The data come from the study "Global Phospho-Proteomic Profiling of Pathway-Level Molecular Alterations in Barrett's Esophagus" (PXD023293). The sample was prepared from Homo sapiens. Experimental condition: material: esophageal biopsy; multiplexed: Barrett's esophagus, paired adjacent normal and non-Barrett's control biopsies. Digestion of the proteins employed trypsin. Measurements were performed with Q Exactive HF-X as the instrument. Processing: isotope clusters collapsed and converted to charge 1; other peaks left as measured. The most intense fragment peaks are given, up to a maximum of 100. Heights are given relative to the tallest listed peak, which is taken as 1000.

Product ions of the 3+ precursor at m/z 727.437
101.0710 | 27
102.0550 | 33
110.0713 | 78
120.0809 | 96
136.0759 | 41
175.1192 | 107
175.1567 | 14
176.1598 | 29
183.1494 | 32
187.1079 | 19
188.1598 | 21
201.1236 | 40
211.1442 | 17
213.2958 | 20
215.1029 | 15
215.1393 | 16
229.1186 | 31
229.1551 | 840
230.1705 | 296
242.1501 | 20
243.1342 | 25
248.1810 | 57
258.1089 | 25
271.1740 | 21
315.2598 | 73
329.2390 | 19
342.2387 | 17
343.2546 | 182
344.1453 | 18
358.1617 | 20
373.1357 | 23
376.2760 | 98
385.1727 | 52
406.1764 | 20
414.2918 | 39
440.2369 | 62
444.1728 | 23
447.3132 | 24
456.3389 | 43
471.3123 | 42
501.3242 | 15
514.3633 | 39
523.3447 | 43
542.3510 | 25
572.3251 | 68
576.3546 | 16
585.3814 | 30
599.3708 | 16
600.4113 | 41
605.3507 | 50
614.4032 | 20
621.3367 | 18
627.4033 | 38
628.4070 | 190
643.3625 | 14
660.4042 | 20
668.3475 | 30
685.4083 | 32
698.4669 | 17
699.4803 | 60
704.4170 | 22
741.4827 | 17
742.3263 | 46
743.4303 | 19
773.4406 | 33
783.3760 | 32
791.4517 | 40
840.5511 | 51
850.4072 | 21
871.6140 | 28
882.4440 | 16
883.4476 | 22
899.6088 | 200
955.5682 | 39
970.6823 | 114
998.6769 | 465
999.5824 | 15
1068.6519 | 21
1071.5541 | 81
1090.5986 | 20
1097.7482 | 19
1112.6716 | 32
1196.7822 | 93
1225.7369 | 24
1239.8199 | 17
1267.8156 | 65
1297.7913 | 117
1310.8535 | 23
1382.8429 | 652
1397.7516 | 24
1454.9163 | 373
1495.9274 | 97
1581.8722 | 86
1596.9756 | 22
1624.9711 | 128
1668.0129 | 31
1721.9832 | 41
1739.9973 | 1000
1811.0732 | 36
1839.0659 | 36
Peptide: (tmt)-LAQK(tmt)VPTADLEDVLPL - 99%
PTMs: a TMT 6/10/11-plex tag on the N-terminus and a TMT 6/10/11-plex tag on K4
Molecular formula: C94[13C]8H172N20[15N]2O29
Calculated mass: 2179.2870 Da
Protein: Vitamin D-binding protein (GC, P02774)
Protein's organism: Homo sapiens
Measured neutral mass: 2179.289 Da
Ions assigned: 229.1551 y(2); 342.2387 y(3); 343.2546 b(1); 414.2918 b(2); 542.3510 b(3); 899.6088 b(4); 998.6769 b(5); 1196.7822 b(7); 1267.8156 b(8); 1382.8429 b(9); 1495.9274 b(10); 1624.9711 b(11); 1739.9973 b(12); 1839.0659 b(13); 211.1442 y(2)-H2O; 1721.9832 b(12)-H2O; 315.2598 a(1); 871.6140 a(4); 970.6823 a(5); 1239.8199 a(8); 1596.9756 a(11); 1811.0732 a(13); 187.1079 DV-CO internal; 201.1236 DL-CO internal; 215.1029 DV internal; 215.1393 LE-CO internal; 229.1186 DL internal; 243.1342 LE internal; 344.1453 EDV internal; 358.1617 DLE internal; 385.1727 PTAD internal; 101.0710 imm Q; 102.0550 imm E; 230.1705 intact tag